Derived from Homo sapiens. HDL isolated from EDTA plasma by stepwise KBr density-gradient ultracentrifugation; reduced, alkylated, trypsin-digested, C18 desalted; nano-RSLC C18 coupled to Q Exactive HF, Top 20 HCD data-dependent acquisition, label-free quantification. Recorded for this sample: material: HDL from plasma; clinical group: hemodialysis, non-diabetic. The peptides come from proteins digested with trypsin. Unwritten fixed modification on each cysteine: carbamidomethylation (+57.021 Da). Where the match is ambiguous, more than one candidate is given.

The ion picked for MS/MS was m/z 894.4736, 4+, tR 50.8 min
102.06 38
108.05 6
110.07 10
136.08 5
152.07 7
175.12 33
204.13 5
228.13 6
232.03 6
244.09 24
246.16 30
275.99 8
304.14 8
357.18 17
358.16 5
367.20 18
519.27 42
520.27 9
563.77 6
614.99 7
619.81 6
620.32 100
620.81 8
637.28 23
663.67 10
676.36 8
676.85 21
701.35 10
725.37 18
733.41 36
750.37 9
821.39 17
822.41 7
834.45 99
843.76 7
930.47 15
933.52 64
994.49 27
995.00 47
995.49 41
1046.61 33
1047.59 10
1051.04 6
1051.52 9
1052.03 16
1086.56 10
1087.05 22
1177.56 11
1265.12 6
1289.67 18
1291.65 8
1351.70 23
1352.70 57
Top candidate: SGN(+0.98)TFRPEVHLLPPPSEELALNELVTLTCLAR, 0.80
Measured neutral mass: 3573.865 Da
Fragment ions:
102.06: Imm-E
110.07: Imm-H
175.12: y1
228.13: internal LN
244.09: internal NE
246.16: y2
357.18: internal LNE
519.27: y4
563.77: b10++
620.32: y5
637.28: internal PPPSEE
663.67: b18+++
676.85: b12++
701.35: b19+++
725.37: b13++
733.41: y6
834.45: y7
843.76: b23+++
930.47: b17++
933.52: y8
995.00: b18++
1046.61: y9
1051.52: b19++
1052.03: b19++ isotope
1087.05: b20++
1265.12: b23++
1289.67: y11
1352.70: b12